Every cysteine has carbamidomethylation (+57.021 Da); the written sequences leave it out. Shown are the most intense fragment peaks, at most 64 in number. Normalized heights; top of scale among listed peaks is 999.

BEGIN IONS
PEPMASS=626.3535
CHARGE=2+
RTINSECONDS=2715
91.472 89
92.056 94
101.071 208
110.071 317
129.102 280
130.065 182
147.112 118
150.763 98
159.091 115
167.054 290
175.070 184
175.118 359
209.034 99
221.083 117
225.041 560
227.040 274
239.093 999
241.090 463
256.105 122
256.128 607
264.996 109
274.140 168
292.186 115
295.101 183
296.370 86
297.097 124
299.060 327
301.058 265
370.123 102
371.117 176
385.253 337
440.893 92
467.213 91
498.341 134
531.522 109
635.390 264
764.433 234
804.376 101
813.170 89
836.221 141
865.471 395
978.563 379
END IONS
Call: SSVLTEHLPIR, confident
Mods: none
Formula: C55H94N16O17
Theoretical neutral mass: 1250.6983 Da
Matched intensity: 35%
Bonds covered: 8 of 10
From protein: Vitamin B12-dependent ribonucleotide reductase (nrdJ, A0A0K2GCN6)
Organism: Nitrospira moscoviensis
Stretches of unproven order: P9-I10
What each peak is:
immonium H	110.071
b2	175.070
y1	175.118
b3-H2O	256.128
b3	274.140
y3	385.253
y4	498.341
y5	635.390
y6	764.433
y7	865.471
y8	978.563

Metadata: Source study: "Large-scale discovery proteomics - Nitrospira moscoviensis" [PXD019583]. Source organism: Nitrospira moscoviensis. Recorded for this sample: run type: fraction series; strain: M-1; genome: NZ_CP011801.1; material: cells; medium: NOB mineral salts medium with nitrite; setting: membrane bioreactor, steady state; extract: soluble protein fraction, high pH reversed-phase fractionated; fraction: high pH fraction 5. The proteins had been digested by trypsin. The spectra were recorded on Q Exactive.